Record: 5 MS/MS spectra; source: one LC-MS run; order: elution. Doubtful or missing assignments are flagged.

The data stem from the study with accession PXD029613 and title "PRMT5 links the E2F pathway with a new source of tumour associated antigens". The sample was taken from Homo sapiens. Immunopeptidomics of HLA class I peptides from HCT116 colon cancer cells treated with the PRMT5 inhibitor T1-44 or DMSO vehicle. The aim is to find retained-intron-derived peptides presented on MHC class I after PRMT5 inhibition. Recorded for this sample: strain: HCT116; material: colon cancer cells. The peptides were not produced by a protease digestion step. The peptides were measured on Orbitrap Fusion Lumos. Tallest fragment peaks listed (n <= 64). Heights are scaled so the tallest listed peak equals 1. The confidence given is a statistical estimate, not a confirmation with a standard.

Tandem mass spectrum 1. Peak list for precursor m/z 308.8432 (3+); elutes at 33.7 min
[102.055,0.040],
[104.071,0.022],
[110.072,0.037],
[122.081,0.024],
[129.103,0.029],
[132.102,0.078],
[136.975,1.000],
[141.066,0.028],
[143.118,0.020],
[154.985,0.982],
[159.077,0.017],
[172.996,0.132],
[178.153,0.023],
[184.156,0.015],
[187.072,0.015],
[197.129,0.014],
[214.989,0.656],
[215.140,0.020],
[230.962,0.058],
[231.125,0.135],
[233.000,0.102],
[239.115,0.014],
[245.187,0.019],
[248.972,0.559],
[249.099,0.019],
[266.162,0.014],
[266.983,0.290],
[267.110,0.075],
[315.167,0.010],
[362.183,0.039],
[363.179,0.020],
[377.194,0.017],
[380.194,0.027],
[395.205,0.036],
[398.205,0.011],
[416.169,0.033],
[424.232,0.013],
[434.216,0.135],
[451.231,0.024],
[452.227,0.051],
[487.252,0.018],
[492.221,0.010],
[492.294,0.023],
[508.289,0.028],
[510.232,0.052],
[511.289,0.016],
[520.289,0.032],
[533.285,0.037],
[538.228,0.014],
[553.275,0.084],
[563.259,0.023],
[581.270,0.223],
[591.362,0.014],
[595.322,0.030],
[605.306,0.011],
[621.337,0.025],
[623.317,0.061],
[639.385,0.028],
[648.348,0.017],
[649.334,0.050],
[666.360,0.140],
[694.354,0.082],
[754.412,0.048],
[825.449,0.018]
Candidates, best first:
1) VADKHELL [fairly high]
Modified residues: none
Precursor mass error: +0.2 ppm
Organism: Homo sapiens
Annotated peaks:
[102.055,0.040] imm(E),
[104.071,0.022] n/a,
[110.072,0.037] imm(H),
[122.081,0.024] n/a,
[129.103,0.029] n/a,
[132.102,0.078] y1+,
[136.975,1.000] n/a,
[141.066,0.028] n/a,
[143.118,0.020] a2+,
[154.985,0.982] n/a,
[159.077,0.017] n/a,
[172.996,0.132] n/a,
[178.153,0.023] n/a,
[184.156,0.015] n/a,
[187.072,0.015] n/a,
[197.129,0.014] n/a,
[214.989,0.656] n/a,
[215.140,0.020] n/a,
[230.962,0.058] n/a,
[231.125,0.135] n/a,
[233.000,0.102] n/a,
[239.115,0.014] n/a,
[245.187,0.019] y2+,
[248.972,0.559] n/a,
[249.099,0.019] n/a,
[266.162,0.014] n/a,
[266.983,0.290] n/a,
[267.110,0.075] n/a,
[315.167,0.010] n/a,
[362.183,0.039] n/a,
[363.179,0.020] n/a,
[377.194,0.017] n/a,
[380.194,0.027] n/a,
[395.205,0.036] n/a,
[398.205,0.011] n/a,
[416.169,0.033] n/a,
[424.232,0.013] n/a,
[434.216,0.135] n/a,
[451.231,0.024] n/a,
[452.227,0.051] n/a,
[487.252,0.018] n/a,
[492.221,0.010] n/a,
[492.294,0.023] n/a,
[508.289,0.028] n/a,
[510.232,0.052] n/a,
[511.289,0.016] y4+,
[520.289,0.032] n/a,
[533.285,0.037] b5-H2O+,
[538.228,0.014] n/a,
[553.275,0.084] n/a,
[563.259,0.023] n/a,
[581.270,0.223] n/a,
[591.362,0.014] n/a,
[595.322,0.030] n/a,
[605.306,0.011] n/a,
[621.337,0.025] n/a,
[623.317,0.061] n/a,
[639.385,0.028] y5+,
[648.348,0.017] n/a,
[649.334,0.050] n/a,
[666.360,0.140] n/a,
[694.354,0.082] n/a,
[754.412,0.048] y6+,
[825.449,0.018] y7+

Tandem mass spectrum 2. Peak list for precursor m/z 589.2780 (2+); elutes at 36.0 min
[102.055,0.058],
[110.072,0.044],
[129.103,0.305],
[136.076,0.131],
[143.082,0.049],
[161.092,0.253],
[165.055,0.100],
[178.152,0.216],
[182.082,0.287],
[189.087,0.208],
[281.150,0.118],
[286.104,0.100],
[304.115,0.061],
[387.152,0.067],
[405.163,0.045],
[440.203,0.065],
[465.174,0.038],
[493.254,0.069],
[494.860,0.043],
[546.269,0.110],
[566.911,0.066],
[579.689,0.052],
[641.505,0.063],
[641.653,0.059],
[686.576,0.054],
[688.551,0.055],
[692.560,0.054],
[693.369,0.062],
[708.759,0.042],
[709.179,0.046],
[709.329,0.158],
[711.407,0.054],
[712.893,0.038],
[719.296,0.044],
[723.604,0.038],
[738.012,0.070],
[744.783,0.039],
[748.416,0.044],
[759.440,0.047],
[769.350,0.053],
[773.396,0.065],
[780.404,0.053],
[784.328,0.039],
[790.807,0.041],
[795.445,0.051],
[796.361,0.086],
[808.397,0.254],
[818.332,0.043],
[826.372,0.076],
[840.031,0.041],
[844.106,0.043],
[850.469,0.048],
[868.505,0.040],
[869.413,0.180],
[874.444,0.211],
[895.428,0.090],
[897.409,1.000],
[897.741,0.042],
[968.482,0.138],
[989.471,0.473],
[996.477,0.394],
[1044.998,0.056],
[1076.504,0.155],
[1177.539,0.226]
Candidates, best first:
1) TSDTVQHGAVY [high]
Modified residues: none
Precursor mass error: +0.3 ppm
Organism: Homo sapiens
Annotated peaks:
[102.055,0.058] n/a,
[110.072,0.044] imm(H),
[129.103,0.305] n/a,
[136.076,0.131] imm(Y),
[143.082,0.049] n/a,
[161.092,0.253] a2+,
[165.055,0.100] n/a,
[178.152,0.216] n/a,
[182.082,0.287] y1+,
[189.087,0.208] b2+,
[281.150,0.118] y2+,
[286.104,0.100] b3-H2O+,
[304.115,0.061] b3+,
[387.152,0.067] b4-H2O+,
[405.163,0.045] b4+,
[440.203,0.065] b9-H2O++,
[465.174,0.038] n/a,
[493.254,0.069] n/a,
[494.860,0.043] n/a,
[546.269,0.110] y5+,
[566.911,0.066] n/a,
[579.689,0.052] n/a,
[641.505,0.063] n/a,
[641.653,0.059] n/a,
[686.576,0.054] n/a,
[688.551,0.055] n/a,
[692.560,0.054] n/a,
[693.369,0.062] n/a,
[708.759,0.042] n/a,
[709.179,0.046] n/a,
[709.329,0.158] n/a,
[711.407,0.054] n/a,
[712.893,0.038] n/a,
[719.296,0.044] n/a,
[723.604,0.038] n/a,
[738.012,0.070] n/a,
[744.783,0.039] n/a,
[748.416,0.044] n/a,
[759.440,0.047] n/a,
[769.350,0.053] b7+,
[773.396,0.065] y7+,
[780.404,0.053] n/a,
[784.328,0.039] n/a,
[790.807,0.041] n/a,
[795.445,0.051] n/a,
[796.361,0.086] n/a,
[808.397,0.254] n/a,
[818.332,0.043] n/a,
[826.372,0.076] b8+,
[840.031,0.041] n/a,
[844.106,0.043] n/a,
[850.469,0.048] n/a,
[868.505,0.040] n/a,
[869.413,0.180] a9+,
[874.444,0.211] y8+,
[895.428,0.090] n/a,
[897.409,1.000] b9+,
[897.741,0.042] n/a,
[968.482,0.138] a10+,
[989.471,0.473] y9+,
[996.477,0.394] b10+,
[1044.998,0.056] n/a,
[1076.504,0.155] y10+,
[1177.539,0.226] n/a

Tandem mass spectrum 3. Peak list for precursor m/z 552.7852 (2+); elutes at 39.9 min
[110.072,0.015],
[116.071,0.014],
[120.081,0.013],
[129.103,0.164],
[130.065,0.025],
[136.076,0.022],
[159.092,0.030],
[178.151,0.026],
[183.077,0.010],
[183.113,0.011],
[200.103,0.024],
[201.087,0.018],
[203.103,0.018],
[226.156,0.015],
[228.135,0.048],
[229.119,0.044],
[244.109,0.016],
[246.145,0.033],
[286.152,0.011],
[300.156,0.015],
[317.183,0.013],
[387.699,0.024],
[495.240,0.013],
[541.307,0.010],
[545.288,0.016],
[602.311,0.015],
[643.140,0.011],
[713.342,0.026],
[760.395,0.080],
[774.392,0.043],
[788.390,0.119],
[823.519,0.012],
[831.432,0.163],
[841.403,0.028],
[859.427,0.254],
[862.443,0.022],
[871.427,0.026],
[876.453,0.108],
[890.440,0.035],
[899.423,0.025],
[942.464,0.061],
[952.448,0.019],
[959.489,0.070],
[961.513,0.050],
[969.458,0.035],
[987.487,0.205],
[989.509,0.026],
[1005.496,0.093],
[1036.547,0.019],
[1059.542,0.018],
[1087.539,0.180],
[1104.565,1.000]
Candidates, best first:
1) REKMGWAQV [high]
Modified residues: none
Precursor mass error: +1.1 ppm
Organism: Homo sapiens
Annotated peaks:
[110.072,0.015] n/a,
[116.071,0.014] n/a,
[120.081,0.013] n/a,
[129.103,0.164] n/a,
[130.065,0.025] n/a,
[136.076,0.022] n/a,
[159.092,0.030] imm(W),
[178.151,0.026] n/a,
[183.077,0.010] n/a,
[183.113,0.011] n/a,
[200.103,0.024] n/a,
[201.087,0.018] n/a,
[203.103,0.018] n/a,
[226.156,0.015] n/a,
[228.135,0.048] y2-H2O+,
[229.119,0.044] y2-NH3+,
[244.109,0.016] n/a,
[246.145,0.033] y2+,
[286.152,0.011] b2+,
[300.156,0.015] y3-NH3+,
[317.183,0.013] y3+,
[387.699,0.024] n/a,
[495.240,0.013] n/a,
[541.307,0.010] n/a,
[545.288,0.016] b4+,
[602.311,0.015] b5+,
[643.140,0.011] n/a,
[713.342,0.026] n/a,
[760.395,0.080] a6+,
[774.392,0.043] n/a,
[788.390,0.119] b6+,
[823.519,0.012] n/a,
[831.432,0.163] a7+,
[841.403,0.028] n/a,
[859.427,0.254] b7+,
[862.443,0.022] n/a,
[871.427,0.026] n/a,
[876.453,0.108] n/a,
[890.440,0.035] n/a,
[899.423,0.025] n/a,
[942.464,0.061] n/a,
[952.448,0.019] n/a,
[959.489,0.070] a8+,
[961.513,0.050] n/a,
[969.458,0.035] n/a,
[987.487,0.205] b8+,
[989.509,0.026] n/a,
[1005.496,0.093] n/a,
[1036.547,0.019] n/a,
[1059.542,0.018] n/a,
[1087.539,0.180] n/a,
[1104.565,1.000] parent+

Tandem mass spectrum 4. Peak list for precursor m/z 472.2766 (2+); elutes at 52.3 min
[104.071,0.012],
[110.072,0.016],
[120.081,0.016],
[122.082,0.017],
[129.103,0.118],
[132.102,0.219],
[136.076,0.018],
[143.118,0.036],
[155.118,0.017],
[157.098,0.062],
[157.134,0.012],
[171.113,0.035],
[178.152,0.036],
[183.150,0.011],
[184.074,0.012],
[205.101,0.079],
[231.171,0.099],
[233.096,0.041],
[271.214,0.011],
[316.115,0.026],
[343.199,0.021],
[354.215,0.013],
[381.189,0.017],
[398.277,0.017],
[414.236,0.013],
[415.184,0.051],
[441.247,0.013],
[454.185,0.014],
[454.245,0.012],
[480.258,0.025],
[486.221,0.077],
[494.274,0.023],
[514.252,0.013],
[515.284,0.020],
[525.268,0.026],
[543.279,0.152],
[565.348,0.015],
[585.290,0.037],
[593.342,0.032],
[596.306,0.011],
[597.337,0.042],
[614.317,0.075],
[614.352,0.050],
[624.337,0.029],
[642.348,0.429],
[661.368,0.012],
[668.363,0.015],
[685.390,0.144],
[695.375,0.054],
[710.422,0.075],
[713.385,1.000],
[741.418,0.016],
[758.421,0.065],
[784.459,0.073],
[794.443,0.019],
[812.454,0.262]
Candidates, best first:
1) KDGLEVAVL [low]
2) KVDEAVAVL [very low]
Annotated peaks (first sequence):
[104.071,0.012] n/a,
[110.072,0.016] n/a,
[120.081,0.016] n/a,
[122.082,0.017] n/a,
[129.103,0.118] n/a,
[132.102,0.219] y1+,
[136.076,0.018] n/a,
[143.118,0.036] int. GL-CO,
[155.118,0.017] n/a,
[157.098,0.062] n/a,
[157.134,0.012] n/a,
[171.113,0.035] int. GL,
[178.152,0.036] n/a,
[183.150,0.011] n/a,
[184.074,0.012] n/a,
[205.101,0.079] n/a,
[231.171,0.099] y2+,
[233.096,0.041] n/a,
[271.214,0.011] n/a,
[316.115,0.026] n/a,
[343.199,0.021] n/a,
[354.215,0.013] n/a,
[381.189,0.017] n/a,
[398.277,0.017] n/a,
[414.236,0.013] b4+,
[415.184,0.051] int. DGLE,
[441.247,0.013] n/a,
[454.185,0.014] n/a,
[454.245,0.012] n/a,
[480.258,0.025] n/a,
[486.221,0.077] n/a,
[494.274,0.023] n/a,
[514.252,0.013] n/a,
[515.284,0.020] a5+,
[525.268,0.026] b5-H2O+,
[543.279,0.152] b5+,
[565.348,0.015] n/a,
[585.290,0.037] n/a,
[593.342,0.032] n/a,
[596.306,0.011] n/a,
[597.337,0.042] n/a,
[614.317,0.075] n/a,
[614.352,0.050] a6+,
[624.337,0.029] b6-H2O+,
[642.348,0.429] b6+,
[661.368,0.012] n/a,
[668.363,0.015] n/a,
[685.390,0.144] a7+,
[695.375,0.054] b7-H2O+,
[710.422,0.075] n/a,
[713.385,1.000] b7+,
[741.418,0.016] n/a,
[758.421,0.065] n/a,
[784.459,0.073] a8+,
[794.443,0.019] b8-H2O+,
[812.454,0.262] b8+

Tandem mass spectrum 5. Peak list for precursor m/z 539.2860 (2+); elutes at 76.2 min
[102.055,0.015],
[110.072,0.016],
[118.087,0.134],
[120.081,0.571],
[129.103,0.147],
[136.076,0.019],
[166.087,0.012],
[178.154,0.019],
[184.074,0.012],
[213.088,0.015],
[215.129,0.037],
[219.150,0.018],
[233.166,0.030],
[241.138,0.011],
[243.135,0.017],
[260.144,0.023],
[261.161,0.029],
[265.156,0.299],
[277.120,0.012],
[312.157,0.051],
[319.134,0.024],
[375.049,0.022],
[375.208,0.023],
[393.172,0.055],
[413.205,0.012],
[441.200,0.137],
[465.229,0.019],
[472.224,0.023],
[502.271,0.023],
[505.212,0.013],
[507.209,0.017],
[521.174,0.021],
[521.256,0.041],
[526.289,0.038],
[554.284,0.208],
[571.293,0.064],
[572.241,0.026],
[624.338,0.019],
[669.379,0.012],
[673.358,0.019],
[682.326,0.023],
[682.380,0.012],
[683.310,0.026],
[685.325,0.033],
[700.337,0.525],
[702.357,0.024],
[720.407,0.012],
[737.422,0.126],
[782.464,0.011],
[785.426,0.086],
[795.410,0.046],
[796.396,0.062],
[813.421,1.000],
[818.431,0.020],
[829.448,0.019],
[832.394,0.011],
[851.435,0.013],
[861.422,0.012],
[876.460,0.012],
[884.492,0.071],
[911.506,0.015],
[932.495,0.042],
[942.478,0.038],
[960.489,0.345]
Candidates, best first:
1) KMPDVELFV [high]
Modified residues: none
Precursor mass error: -0.2 ppm
Organism: Homo sapiens
Annotated peaks:
[102.055,0.015] imm(E),
[110.072,0.016] n/a,
[118.087,0.134] y1+,
[120.081,0.571] imm(F),
[129.103,0.147] n/a,
[136.076,0.019] n/a,
[166.087,0.012] n/a,
[178.154,0.019] n/a,
[184.074,0.012] n/a,
[213.088,0.015] int. PD,
[215.129,0.037] n/a,
[219.150,0.018] n/a,
[233.166,0.030] int. LF-CO,
[241.138,0.011] n/a,
[243.135,0.017] int. EL,
[260.144,0.023] b2+,
[261.161,0.029] int. LF,
[265.156,0.299] y2+,
[277.120,0.012] n/a,
[312.157,0.051] int. PDV,
[319.134,0.024] n/a,
[375.049,0.022] n/a,
[375.208,0.023] n/a,
[393.172,0.055] n/a,
[413.205,0.012] n/a,
[441.200,0.137] int. PDVE,
[465.229,0.019] n/a,
[472.224,0.023] b4+,
[502.271,0.023] n/a,
[505.212,0.013] n/a,
[507.209,0.017] n/a,
[521.174,0.021] n/a,
[521.256,0.041] n/a,
[526.289,0.038] n/a,
[554.284,0.208] int. PDVEL,
[571.293,0.064] b5+,
[572.241,0.026] n/a,
[624.338,0.019] n/a,
[669.379,0.012] n/a,
[673.358,0.019] n/a,
[682.326,0.023] b6-H2O+,
[682.380,0.012] n/a,
[683.310,0.026] b6-NH3+,
[685.325,0.033] n/a,
[700.337,0.525] b6+,
[702.357,0.024] n/a,
[720.407,0.012] n/a,
[737.422,0.126] n/a,
[782.464,0.011] n/a,
[785.426,0.086] a7+,
[795.410,0.046] b7-H2O+,
[796.396,0.062] b7-NH3+,
[813.421,1.000] b7+,
[818.431,0.020] y7+,
[829.448,0.019] n/a,
[832.394,0.011] n/a,
[851.435,0.013] n/a,
[861.422,0.012] n/a,
[876.460,0.012] n/a,
[884.492,0.071] n/a,
[911.506,0.015] n/a,
[932.495,0.042] a8+,
[942.478,0.038] b8-H2O+,
[960.489,0.345] b8+